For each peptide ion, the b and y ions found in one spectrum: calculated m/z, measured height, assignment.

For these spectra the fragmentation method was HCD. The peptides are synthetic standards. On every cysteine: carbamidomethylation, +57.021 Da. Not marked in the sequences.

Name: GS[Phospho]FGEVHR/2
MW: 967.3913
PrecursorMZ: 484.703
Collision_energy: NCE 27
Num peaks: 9
175.119 21 y1
225.027 1 b2
299.159 3 y5(2+)
312.178 23 y2
372.693 14 y6(2+)
411.246 32 y3
540.289 15 y4
597.310 100 y5
744.379 5 y6

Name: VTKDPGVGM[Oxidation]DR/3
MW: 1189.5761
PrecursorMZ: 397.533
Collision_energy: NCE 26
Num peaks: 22
175.119 13 y1
201.123 8 b2
219.094 3 y3(2+)
247.605 12 y4(2+)
290.146 8 y2
297.139 4 y5(2+)
299.663 6 b6(2+)
329.218 1 b3
349.198 3 b7(2+)
374.176 20 y7(2+)
431.690 2 y8(2+)
437.181 8 y3
444.245 14 b4
494.203 100 y4
495.737 20 y9(2+)
546.261 43 y10(2+)
593.271 12 y5
598.320 56 b6
650.293 8 y6
697.388 6 b7
747.345 53 y7
862.372 18 y8

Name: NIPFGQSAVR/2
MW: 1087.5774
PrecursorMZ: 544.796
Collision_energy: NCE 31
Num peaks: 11
175.119 4 y1
228.134 9 b2
274.187 4 y2
345.224 1 y3
382.706 1 y7(2+)
431.233 76 y8(2+)
432.257 4 y4
560.315 3 y5
617.337 33 y6
764.405 22 y7
861.458 100 y8

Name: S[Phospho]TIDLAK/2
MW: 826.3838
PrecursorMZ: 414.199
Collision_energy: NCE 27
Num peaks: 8
147.113 32 y1
218.150 22 y2
280.176 13 y5(2+)
330.700 1 y6(2+)
331.234 25 y3
446.261 87 y4
559.345 100 y5
660.393 47 y6

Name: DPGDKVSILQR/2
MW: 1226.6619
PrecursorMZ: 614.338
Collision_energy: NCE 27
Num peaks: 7
270.108 1 b3
385.135 2 b4
508.298 3 y9(2+)
556.825 100 y10(2+)
616.378 5 y5
715.446 4 y6
843.541 2 y7

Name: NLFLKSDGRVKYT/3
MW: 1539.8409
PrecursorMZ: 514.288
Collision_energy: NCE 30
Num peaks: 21
120.066 19 y1
228.134 24 b2
283.129 9 y2
362.211 54 y6(2+)
375.203 17 b3
411.224 2 y3
419.725 2 y7(2+)
463.241 9 y8(2+)
488.287 3 b4
510.292 1 y4
527.288 36 y9(2+)
583.830 36 y10(2+)
629.867 10 b11(2+)
657.364 100 y11(2+)
711.399 7 b12(2+)
713.906 9 y12(2+)
723.415 6 y6
818.441 9 b7
838.442 3 y7
925.474 17 y8
1053.569 6 y9

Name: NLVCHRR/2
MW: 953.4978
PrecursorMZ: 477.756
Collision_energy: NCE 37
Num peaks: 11
175.119 100 y1
228.134 63 b2
314.658 11 y4(2+)
327.203 20 b3
331.220 2 y2
364.193 16 y5(2+)
420.735 14 y6(2+)
468.279 9 y3
628.310 15 y4
727.378 12 y5
780.393 10 b6